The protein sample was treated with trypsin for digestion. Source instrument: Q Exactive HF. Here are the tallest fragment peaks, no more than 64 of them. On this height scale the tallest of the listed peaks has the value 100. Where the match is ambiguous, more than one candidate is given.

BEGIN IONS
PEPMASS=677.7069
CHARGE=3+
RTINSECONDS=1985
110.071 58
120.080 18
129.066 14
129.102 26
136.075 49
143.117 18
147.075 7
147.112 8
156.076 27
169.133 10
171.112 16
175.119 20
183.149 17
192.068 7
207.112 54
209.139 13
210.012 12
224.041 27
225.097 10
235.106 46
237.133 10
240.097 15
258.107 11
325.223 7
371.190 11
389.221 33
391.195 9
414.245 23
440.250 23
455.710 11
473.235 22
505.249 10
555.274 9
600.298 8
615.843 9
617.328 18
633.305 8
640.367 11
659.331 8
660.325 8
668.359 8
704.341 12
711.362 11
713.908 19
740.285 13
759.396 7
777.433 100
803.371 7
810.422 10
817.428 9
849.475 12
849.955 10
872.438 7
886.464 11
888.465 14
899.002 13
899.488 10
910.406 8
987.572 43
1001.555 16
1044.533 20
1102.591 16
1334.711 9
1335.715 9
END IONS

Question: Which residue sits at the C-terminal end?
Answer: Histidine, i.e. H.

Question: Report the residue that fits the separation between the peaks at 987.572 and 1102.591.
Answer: The match is aspartate (D): gap 115.019, residue mass 115.027.

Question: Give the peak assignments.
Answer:
110.071	H immonium
136.075	Y immonium
156.076	y_1
207.112	a_2
235.106	b_2
325.223	PVK internal
371.190	VGVD internal
389.221	y_7++
391.195	b_4
440.250	DPVK internal
615.843	y_11++
713.908	y_13++
777.433	y_7
849.475	y_16++
899.002	y_17++
987.572	y_9
1044.533	b_10
1102.591	y_10
1334.711	b_13-NH3
1335.715	b_13-NH3 isotope

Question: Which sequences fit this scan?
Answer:
#1 AYVGVDPVKDPIPVRPTAH, probability 0.99

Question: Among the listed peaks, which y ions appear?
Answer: y1, y7, y9, y10, y11, y13, y16 and y17.